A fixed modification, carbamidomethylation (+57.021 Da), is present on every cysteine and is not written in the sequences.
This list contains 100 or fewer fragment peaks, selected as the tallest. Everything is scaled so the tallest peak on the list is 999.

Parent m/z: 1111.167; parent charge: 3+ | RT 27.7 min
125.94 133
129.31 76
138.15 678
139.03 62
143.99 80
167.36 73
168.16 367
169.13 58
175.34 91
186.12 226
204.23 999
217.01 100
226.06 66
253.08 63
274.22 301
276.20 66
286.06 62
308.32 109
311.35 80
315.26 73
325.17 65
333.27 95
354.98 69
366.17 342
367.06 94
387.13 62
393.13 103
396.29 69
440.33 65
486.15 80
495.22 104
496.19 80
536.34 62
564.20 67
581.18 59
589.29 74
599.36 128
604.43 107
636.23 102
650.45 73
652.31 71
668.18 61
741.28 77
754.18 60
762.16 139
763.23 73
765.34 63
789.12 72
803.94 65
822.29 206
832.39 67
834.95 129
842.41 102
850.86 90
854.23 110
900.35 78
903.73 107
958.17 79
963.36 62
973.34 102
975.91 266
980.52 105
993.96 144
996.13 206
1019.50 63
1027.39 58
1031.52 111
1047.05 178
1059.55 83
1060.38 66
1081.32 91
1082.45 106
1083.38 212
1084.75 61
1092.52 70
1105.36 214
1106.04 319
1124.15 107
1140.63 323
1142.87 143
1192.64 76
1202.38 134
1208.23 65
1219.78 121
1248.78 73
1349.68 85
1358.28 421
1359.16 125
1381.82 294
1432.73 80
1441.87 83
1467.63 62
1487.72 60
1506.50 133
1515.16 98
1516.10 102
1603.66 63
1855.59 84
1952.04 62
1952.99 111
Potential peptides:
#1 SSQGGSLPSEEKGHPQEESEESNVSMASLGEK | probable, 90%
Formula: C134H215N39O58S; Bonds covered: 12 of 31; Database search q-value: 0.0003; Protein match: Secretogranin-1 (CHGB, P05060); Observed mass: 3330.479 Da; Residues whose order the peaks leave open: S2-Q3, G4-L7, P8-E11, K12-H14, P15-Q16, E20-V24, S25-M26, A27-L29, E31-K32
Matched peaks: 167.36 -> y3(2+), 276.20 -> y2, 286.06 -> b3-NH3, 315.26 -> y3-H2O, 333.27 -> y3, 486.15 -> b6-H2O, 589.29 -> a7, 599.36 -> b7-H2O, 604.43 -> y6, 803.94 -> b16(2+), 822.29 -> y8, 975.91 -> y18(2+), 1031.52 -> a11, 1059.55 -> b11, 1060.38 -> b11 iso1, 1082.45 -> y31(3+), 1192.64 -> y22-H2O(2+), 1358.28 -> y25(2+), 1381.82 -> b14, 1467.63 -> y14, 1515.16 -> y29(2+), 1952.04 -> b19

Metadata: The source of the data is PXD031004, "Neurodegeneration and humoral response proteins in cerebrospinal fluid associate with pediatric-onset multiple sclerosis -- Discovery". The material is from Homo sapiens. Recorded for this sample: material: cerebrospinal fluid; time: first demyelinating attack. Protein digestion was performed with trypsin. Spectra were acquired on Orbitrap Fusion. Fragment masses are of low resolution, good to about 0.5 m/z.